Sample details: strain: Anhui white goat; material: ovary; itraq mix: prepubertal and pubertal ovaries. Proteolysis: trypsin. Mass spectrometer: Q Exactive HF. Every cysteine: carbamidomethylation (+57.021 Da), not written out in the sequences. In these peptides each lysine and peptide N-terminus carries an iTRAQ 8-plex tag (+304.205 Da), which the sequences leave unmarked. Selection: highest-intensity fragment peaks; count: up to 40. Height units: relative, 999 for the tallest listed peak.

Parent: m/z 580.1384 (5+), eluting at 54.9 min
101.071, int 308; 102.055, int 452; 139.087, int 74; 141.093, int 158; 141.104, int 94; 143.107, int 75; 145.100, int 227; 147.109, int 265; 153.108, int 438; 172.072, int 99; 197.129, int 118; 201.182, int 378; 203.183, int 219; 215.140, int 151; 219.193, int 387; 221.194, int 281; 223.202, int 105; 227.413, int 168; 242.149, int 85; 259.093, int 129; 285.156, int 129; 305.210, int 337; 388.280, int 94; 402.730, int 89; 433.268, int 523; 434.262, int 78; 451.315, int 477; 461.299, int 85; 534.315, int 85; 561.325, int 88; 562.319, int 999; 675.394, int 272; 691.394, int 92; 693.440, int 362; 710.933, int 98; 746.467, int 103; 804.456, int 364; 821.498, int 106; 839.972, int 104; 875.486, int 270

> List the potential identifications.
QEIEALKEEIGNIQLEK (prob. 99%)

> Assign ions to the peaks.
451.315: y1, 693.440: y3, 821.498: y4, 433.268: b1, 675.394: b3, 710.933: b7^2, 839.972: b9^2, 534.315: a2, 172.072: internal GN, 242.149: internal IQ, 259.093: internal EE, 285.156: internal IGN, 691.394: internal KEE, 746.467: internal EALK, 101.071: immonium Q, 102.055: immonium E, 305.210: intact tag

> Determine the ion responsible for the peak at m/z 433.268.
Ion: b1. m/z: 433.268. Corresponds to the first residue (Q), charge 1+.

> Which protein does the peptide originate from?
Kinectin 1 (KTN1, A0A452G2D4), residues 806 to 822.